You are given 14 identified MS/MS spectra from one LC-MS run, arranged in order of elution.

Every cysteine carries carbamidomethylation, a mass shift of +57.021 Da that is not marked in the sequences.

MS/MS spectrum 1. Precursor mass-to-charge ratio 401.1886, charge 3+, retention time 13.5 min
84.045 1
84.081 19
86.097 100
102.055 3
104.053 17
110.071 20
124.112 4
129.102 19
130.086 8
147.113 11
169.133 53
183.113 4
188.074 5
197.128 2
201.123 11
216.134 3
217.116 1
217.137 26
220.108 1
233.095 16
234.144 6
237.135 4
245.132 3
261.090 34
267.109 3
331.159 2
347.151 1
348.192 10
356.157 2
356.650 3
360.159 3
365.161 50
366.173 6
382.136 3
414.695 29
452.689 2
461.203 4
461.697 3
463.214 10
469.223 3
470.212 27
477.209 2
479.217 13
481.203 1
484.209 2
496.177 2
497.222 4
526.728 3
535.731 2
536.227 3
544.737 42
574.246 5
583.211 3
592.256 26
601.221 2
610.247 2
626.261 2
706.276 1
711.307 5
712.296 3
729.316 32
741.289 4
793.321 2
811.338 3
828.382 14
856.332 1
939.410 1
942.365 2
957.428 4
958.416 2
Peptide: LMEVHEDNSK
Probability correct: 99%
Peak annotations:
  86.10 L/I immonium
  365.16 y6++
  544.74 y9++
  261.09 int(ME)
  729.32 y6
  414.70 y7++
  470.21 y8-H2O++
  592.26 y5
  217.14 a2
  110.07 H immonium
  129.10 y1-H2O
  84.08 K-NH3 immonium
  104.05 M immonium
  233.10 int(ME-CO)
  828.38 y7
  479.22 y8++
  147.11 y1
  463.21 y4
  130.09 y1-NH3
  234.14 y2
  574.25 y5-H2O
  711.31 y6-H2O
  957.43 y8
  237.14 int(VH)
  536.23 y9-NH3++
  382.14 int(HED)
  216.13 y2-H2O
  360.16 int(MEV)
  102.06 E immonium
  245.13 b2
  356.65 y6-NH3++
  267.11 int(HE)
  496.18 int(HEDN)
  535.73 y9-H2O++
  331.16 y3-NH3
  939.41 y8-H2O
  481.20 int(VHED)
  217.12 y2-NH3
  84.05 E-H2O immonium

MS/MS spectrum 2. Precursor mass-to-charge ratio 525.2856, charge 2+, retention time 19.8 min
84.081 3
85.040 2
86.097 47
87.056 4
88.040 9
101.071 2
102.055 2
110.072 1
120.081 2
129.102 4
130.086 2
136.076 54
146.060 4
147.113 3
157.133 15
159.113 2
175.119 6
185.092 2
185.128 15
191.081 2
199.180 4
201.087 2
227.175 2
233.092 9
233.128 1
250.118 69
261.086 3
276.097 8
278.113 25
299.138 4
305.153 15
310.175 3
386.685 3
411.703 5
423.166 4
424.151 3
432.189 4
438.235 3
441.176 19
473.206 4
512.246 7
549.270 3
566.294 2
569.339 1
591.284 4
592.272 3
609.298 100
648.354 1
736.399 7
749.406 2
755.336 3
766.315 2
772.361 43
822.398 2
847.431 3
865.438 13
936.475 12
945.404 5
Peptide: IAEGLQQYK
Probability correct: 99%
Peak annotations:
  136.08 Y immonium
  86.10 L/I immonium
  157.13 a2
  185.13 b2
  865.44 y7
  936.48 y8
  736.40 y6
  129.10 y1-H2O
  438.24 y3
  549.27 y4-NH3
  147.11 y1
  847.43 y7-H2O
  310.18 y2
  84.08 K-NH3 immonium
  566.29 y4
  130.09 y1-NH3
  101.07 Q immonium
  102.06 E immonium

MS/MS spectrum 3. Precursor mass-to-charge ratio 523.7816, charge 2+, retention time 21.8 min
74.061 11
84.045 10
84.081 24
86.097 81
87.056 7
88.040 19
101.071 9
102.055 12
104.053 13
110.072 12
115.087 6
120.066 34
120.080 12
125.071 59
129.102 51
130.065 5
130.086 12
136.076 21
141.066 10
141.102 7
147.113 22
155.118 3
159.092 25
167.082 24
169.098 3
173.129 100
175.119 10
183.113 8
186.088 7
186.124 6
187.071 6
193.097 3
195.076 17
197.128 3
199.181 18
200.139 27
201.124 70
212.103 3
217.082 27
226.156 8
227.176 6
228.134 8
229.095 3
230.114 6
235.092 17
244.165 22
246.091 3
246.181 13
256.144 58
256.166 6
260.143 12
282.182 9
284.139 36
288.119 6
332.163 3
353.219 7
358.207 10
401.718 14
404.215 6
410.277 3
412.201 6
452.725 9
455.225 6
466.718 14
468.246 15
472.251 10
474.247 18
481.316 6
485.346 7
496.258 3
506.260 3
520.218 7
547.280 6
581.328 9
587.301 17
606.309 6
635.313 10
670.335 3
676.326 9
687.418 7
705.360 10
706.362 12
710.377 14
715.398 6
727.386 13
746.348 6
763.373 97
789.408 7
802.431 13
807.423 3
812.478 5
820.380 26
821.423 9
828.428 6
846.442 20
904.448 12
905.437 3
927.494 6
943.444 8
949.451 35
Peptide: TVMKPALADT
Probability correct: 99%
Peak annotations:
  173.13 a2
  86.10 L/I immonium
  201.12 b2
  120.07 y1
  217.08 y2-H2O
  84.08 K-NH3 immonium
  846.44 y8
  88.04 D immonium
  587.30 y6
  235.09 y2
  468.25 int(PALAD)
  104.05 M immonium
  102.06 y1-H2O
  74.06 a1
  358.21 y7++
  282.18 int(PAL)
  183.11 b2-H2O
  353.22 int(PALA)
  715.40 y7
  927.49 b9
  828.43 y8-H2O
  288.12 y3-H2O
  256.17 int(ALA)
  812.48 b8
  410.28 int(KPAL)
  332.16 b3

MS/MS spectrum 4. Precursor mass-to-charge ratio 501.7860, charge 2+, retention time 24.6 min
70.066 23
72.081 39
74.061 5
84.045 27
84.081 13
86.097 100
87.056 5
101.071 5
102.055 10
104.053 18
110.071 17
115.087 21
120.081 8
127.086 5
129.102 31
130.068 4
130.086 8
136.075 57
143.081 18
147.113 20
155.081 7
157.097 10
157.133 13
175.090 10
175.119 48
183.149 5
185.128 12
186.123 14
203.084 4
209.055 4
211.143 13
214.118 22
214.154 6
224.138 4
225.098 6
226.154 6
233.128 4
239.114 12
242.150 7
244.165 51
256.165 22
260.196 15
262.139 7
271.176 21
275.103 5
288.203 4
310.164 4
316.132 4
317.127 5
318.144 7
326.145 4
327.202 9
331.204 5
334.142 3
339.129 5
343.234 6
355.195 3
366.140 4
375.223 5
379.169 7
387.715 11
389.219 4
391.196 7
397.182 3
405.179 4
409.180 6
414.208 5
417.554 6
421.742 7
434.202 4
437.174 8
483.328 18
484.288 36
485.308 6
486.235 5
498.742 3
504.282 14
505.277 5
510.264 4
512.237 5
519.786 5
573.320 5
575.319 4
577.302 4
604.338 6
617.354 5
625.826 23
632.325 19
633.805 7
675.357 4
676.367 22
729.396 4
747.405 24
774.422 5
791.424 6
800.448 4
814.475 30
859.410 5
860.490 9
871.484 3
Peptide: AALATTMVPK
Probability correct: 99%
Peak annotations:
  86.10 L/I immonium
  244.17 y2
  72.08 V immonium
  129.10 y1-H2O
  747.41 y7
  70.07 P immonium
  256.17 b3
  676.37 y6
  115.09 a2
  147.11 y1
  143.08 b2
  104.05 M immonium
  84.08 K-NH3 immonium
  860.49 y8
  327.20 b4
  130.09 y1-NH3
  421.74 y8-H2O++
  226.15 y2-H2O
  343.23 y3
  74.06 T immonium
  575.32 y5
  729.40 y7-H2O
  405.18 int(ATTM)
  316.13 int(TTM-H2O)
  334.14 int(TTM)

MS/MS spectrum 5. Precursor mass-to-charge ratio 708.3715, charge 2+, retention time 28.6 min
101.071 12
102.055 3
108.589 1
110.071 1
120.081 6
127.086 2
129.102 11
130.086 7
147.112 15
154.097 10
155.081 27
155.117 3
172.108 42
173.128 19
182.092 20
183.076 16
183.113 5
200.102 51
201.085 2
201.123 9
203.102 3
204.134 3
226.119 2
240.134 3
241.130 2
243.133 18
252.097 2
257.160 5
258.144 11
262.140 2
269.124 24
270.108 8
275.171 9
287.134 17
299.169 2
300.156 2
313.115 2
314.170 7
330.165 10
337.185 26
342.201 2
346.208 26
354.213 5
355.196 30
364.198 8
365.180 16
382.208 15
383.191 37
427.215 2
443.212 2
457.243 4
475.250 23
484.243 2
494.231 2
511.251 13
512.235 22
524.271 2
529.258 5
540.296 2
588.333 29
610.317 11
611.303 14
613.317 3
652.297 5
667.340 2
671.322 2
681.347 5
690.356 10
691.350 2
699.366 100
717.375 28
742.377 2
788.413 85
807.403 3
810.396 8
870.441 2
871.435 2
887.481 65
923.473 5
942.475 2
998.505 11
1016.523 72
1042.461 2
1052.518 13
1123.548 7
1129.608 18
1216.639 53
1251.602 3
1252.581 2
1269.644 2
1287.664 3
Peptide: QASIEVAELEAQK
Probability correct: 99%
Peak annotations:
  699.37 b7
  788.41 y7
  1016.52 y9
  887.48 y8
  1216.64 y11
  200.10 b2
  172.11 a2
  383.19 b4-NH3
  588.33 y5
  717.38 y6
  346.21 y3
  269.12 b3-H2O
  475.25 y4
  512.24 b5-NH3
  182.09 b2-H2O
  173.13 int(SI-CO)
  1129.61 y10
  243.13 int(IE)
  287.13 b3
  183.08 b2-NH3
  382.21 b4-H2O
  147.11 y1
  611.30 b6-NH3
  511.25 b5-H2O
  1052.52 b10-H2O
  101.07 a1
  129.10 y1-H2O
  258.14 y2-NH3
  998.51 y9-H2O
  610.32 b6-H2O
  330.17 int(SIE)
  275.17 y2
  201.12 int(SI)
  810.40 b8-H2O
  270.11 b3-NH3
  314.17 int(AEL)
  130.09 y1-NH3
  923.47 b9-H2O
  529.26 b5
  183.11 int(SI-H2O)
  257.16 y2-H2O
  457.24 y4-H2O
  102.06 E immonium
  443.21 int(AELE)
  201.09 int(AE)
  300.16 int(EVA)
  342.20 int(IEV)

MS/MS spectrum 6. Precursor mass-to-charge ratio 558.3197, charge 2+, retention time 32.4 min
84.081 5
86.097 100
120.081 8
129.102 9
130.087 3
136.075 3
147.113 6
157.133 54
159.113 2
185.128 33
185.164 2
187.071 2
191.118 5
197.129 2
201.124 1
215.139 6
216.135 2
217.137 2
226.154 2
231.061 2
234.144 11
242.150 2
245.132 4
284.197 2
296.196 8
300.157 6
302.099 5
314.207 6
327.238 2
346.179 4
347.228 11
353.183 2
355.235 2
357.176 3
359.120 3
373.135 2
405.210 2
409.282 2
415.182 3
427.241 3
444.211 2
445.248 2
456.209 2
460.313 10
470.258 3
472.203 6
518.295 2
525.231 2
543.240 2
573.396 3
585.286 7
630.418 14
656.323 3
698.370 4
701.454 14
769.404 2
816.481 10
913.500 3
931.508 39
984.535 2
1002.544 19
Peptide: LADDAGLLLSK
Probability correct: 99%
Peak annotations:
  86.10 L/I immonium
  157.13 a2
  931.51 y9
  185.13 b2
  1002.54 y10
  630.42 y6
  701.45 y7
  234.14 y2
  347.23 y3
  816.48 y8
  460.31 y4
  129.10 y1-H2O
  296.20 int(LLS-H2O)
  300.16 b3
  147.11 y1
  314.21 int(LLS)
  302.10 int(ADD)
  84.08 K-NH3 immonium
  357.18 int(DAGL)
  913.50 y9-H2O
  415.18 b4
  656.32 b7
  573.40 y5
  130.09 y1-NH3
  359.12 int(DDAG)
  242.15 int(AGL)
  373.14 int(ADDA)
  284.20 int(GLL)
  216.14 y2-H2O
  984.54 y10-H2O
  187.07 int(AD)
  769.40 b8
  231.06 int(DD)
  355.24 int(AGLL)
  543.24 b6
  525.23 b6-H2O
  201.12 int(LS)

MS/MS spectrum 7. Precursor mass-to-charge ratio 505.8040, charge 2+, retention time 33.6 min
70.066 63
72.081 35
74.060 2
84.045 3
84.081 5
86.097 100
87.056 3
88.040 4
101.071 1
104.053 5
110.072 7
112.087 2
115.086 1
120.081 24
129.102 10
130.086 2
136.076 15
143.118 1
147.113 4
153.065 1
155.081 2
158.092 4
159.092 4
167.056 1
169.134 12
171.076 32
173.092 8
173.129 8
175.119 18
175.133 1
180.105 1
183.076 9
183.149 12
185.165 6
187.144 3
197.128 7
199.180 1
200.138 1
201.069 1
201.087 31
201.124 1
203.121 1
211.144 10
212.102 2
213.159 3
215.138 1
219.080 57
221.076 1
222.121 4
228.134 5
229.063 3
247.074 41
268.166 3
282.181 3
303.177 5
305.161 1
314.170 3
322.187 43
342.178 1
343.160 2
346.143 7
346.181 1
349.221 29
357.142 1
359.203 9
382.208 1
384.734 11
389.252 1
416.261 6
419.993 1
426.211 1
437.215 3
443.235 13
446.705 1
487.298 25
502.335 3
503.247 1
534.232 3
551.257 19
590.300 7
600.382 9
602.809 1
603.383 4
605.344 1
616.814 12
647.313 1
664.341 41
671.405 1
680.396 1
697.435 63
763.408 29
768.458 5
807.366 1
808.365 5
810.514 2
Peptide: EAIPLALAGR
Probability correct: 99%
Peak annotations:
  86.10 L/I immonium
  70.07 P immonium
  697.44 y7
  201.09 b2
  349.22 y7++
  487.30 y5
  175.12 y1
  600.38 y6
  183.08 b2-H2O
  173.09 a2
  416.26 y4
  303.18 y3
  158.09 y1-NH3
  84.05 E-H2O immonium
  282.18 int(AIP)
  314.17 b3
  810.51 y8
  112.09 R-NH3 immonium

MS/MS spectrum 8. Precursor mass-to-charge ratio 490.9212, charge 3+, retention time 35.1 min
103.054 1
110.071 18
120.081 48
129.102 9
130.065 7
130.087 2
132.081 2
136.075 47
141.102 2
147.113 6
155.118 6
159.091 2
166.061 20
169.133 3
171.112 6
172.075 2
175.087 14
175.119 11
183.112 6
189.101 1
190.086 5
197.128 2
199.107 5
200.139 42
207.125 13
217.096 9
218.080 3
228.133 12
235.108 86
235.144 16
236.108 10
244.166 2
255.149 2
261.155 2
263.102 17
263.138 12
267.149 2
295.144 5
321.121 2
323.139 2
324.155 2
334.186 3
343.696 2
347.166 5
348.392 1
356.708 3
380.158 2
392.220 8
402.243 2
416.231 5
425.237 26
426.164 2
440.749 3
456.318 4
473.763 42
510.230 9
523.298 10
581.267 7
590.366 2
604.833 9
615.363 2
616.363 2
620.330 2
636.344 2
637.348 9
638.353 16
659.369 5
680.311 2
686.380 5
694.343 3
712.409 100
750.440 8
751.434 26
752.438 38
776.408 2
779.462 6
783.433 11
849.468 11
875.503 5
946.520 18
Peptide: DFYVPHPNVLNR
Probability correct: 99%
Peak annotations:
  712.41 y6
  235.11 a2
  120.08 F immonium
  136.08 Y immonium
  200.14 int(LN-CO)
  473.76 y8++
  425.24 y7++
  110.07 H immonium
  946.52 y8
  263.10 b2
  235.14 int(YV-CO)
  263.14 int(YV)
  228.13 int(LN)
  175.12 y1
  849.47 y7
  523.30 y9++
  604.83 y10++
  169.13 int(VP-CO)
  356.71 y6++
  334.19 int(VPH)
  197.13 int(VP)
  402.24 y3
  426.16 b3

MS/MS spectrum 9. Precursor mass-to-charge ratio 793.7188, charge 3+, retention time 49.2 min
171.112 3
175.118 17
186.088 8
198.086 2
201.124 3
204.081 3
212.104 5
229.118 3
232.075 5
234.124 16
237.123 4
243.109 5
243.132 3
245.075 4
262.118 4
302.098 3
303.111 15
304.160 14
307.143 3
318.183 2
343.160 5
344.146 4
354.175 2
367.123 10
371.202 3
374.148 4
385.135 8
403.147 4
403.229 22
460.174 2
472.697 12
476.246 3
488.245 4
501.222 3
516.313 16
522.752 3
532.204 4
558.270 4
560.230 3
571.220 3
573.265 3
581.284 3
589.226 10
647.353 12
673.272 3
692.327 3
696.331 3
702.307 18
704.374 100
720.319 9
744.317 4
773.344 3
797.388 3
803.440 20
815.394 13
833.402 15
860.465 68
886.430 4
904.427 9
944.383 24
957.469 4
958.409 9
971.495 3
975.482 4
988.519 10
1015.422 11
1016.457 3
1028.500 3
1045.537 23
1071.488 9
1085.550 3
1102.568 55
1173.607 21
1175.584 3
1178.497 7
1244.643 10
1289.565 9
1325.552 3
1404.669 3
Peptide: EDGTFGLIAACAAGGQGVGMIVER
Probability correct: 99%
Peak annotations:
  704.37 y6
  860.47 y8
  1102.57 y11
  1045.54 y10
  403.23 y3
  1173.61 y12
  803.44 y7
  702.31 b7-H2O
  175.12 y1
  516.31 y4
  833.40 b8
  303.11 int(AAC)
  304.16 y2
  815.39 b8-H2O
  647.35 y5
  589.23 b6-H2O
  988.52 y9
  1244.64 y13
  720.32 b7
  904.43 b9
  186.09 int(GQ)
  385.14 b4-H2O
  232.08 int(AC)
  243.11 int(GGQ)
  532.20 b5-H2O
  957.47 b10-H2O
  374.15 int(AACA)
  245.08 b2
  975.48 b10
  403.15 b4
  886.43 b9-H2O
  302.10 b3
  1404.67 y14
  1085.55 y11-NH3
  971.50 y9-NH3
  692.33 a7
  1028.50 y10-NH3
  204.08 int(AC-CO)
  229.12 int(VE)
  201.12 int(VE-CO)
  318.18 int(FGL)
Apparently also in the isolation window: AVQSMLDFDFVCR, 2+, precursor 794.37. Ions: b2 171.11, y4 581.28, y7 958.41, y8 1071.49, y10 1289.57

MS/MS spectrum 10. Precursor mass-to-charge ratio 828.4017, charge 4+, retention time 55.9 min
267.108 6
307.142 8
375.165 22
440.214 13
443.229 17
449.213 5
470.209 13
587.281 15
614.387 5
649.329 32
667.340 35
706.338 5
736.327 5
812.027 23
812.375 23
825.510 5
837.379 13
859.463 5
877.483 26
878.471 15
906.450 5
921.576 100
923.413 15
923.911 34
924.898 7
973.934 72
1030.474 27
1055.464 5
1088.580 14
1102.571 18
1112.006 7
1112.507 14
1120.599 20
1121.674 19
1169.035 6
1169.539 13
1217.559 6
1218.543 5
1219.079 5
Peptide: EHSLSLPLPNYITGDFDSIRPEIMDYCK
Probability correct: 90%
Peak annotations:
  973.93 y16++
  667.34 b6
  649.33 b6-H2O
  1030.47 y17++
  877.48 b8
  812.03 y20+++
  375.17 int(PNY)
  923.41 y15++
  1088.58 b10
  1112.51 y18++ iso1
  837.38 y13++
  470.21 y3
  1169.54 y19++ iso1
  307.14 y2
  1112.01 y18++
  1169.04 y19++
  267.11 b2
  1217.56 y20++
  1055.46 y8
  859.46 b8-H2O
  706.34 y11++
  449.21 b4-H2O

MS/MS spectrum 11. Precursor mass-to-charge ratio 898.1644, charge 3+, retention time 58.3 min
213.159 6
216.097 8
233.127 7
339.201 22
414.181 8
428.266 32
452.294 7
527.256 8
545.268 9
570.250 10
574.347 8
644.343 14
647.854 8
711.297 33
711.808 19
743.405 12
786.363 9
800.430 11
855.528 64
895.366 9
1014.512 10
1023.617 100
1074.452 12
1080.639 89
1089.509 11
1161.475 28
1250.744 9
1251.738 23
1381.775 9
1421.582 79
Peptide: IVACTVVGVDPSIMGIGPAPAITNVLK
Probability correct: 90%
Peak annotations:
  1023.62 y10
  1080.64 y11
  855.53 y8
  428.27 y8++
  339.20 int(IGPA)
  644.34 b6
  743.41 b7
  800.43 b8
  1014.51 b10
  1250.74 y13
  1381.78 y14
  545.27 b5
  527.26 b5-H2O
  216.10 int(TN)
  574.35 y5
  213.16 b2

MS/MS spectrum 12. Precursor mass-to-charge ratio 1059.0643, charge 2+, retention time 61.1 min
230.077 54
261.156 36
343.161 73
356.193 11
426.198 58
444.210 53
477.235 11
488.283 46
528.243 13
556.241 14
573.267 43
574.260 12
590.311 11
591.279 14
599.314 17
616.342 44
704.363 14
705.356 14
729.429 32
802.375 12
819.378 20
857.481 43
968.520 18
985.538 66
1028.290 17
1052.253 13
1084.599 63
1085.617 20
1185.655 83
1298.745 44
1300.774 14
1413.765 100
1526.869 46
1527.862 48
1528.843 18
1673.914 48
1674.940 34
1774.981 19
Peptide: NDLTFLDLTVQQIQNLNK
Probability correct: 99%
Peak annotations:
  1413.77 y12
  1185.66 y10
  343.16 b3
  985.54 y8
  1084.60 y9
  426.20 b4-H2O
  230.08 b2
  444.21 b4
  1673.91 y14
  1527.86 y13 iso1
  488.28 y4
  1526.87 y13
  616.34 y5
  1298.75 y11
  857.48 y7
  573.27 b5-H2O
  261.16 y2
  729.43 y6
  819.38 b7
  1774.98 y15
  968.52 y8-NH3
  599.31 y5-NH3
  591.28 b5
  704.36 b6
  574.26 b5-NH3
  802.38 b7-NH3
  477.24 int(DLTF)
  356.19 int(VQQ)

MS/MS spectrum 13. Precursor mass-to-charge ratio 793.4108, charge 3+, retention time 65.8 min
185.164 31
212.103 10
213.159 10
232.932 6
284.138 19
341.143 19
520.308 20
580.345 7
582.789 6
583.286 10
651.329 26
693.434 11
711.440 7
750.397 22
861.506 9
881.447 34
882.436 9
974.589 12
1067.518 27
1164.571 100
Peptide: IVGGTVALPNEYPWMVMLTMR
Probability correct: 90%
Peak annotations:
  1164.57 y9
  881.45 y7
  185.16 a2
  1067.52 y8
  651.33 y5
  750.40 y6
  284.14 int(PW)
  341.14 int(PNE)
  693.43 b8-H2O
  212.10 int(PN)
  213.16 b2
  711.44 b8
  580.35 b7-H2O
  582.79 y9++

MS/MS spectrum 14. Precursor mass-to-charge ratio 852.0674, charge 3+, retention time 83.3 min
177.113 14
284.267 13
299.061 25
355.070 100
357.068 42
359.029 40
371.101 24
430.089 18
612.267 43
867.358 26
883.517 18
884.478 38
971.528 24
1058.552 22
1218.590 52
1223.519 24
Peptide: HPSATDGSNINEICSSPNALENVK
Probability correct: 90%
Peak annotations:
  1218.59 y11
  612.27 b12++
  884.48 y8
  867.36 b9
  971.53 y9
  1223.52 b12
  1058.55 y10

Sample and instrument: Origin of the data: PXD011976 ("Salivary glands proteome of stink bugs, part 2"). The biological source of the sample is Nezara viridula. Conditions of this sample: material: salivary glands; sex and stage: mature female; extract: soluble protein extract, trypsin digest. The digestion used trypsin. Instrument of acquisition: Q Exactive Plus.